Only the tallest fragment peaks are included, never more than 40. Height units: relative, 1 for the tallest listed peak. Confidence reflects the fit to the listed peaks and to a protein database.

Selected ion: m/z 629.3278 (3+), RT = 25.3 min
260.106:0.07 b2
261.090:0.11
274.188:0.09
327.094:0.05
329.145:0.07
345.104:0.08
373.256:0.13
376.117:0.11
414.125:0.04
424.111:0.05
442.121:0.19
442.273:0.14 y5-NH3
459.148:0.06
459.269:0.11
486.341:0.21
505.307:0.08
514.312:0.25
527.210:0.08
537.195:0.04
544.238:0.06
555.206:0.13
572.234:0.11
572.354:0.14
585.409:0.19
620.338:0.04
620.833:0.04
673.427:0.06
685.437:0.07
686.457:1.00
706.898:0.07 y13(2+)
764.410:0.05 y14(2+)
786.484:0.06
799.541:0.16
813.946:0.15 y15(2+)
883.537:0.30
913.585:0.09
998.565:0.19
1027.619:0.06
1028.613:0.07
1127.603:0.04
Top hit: C(cam)VVDIRDEQQIAAAVAK (prob. 60%)
Measured neutral mass: 1884.962 Da

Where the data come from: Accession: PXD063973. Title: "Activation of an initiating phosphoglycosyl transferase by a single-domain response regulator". Taxon: Myxococcus xanthus DK 1622. The sample was digested using trypsin. How were the spectra acquired? On Orbitrap Exploris 480, using HCD.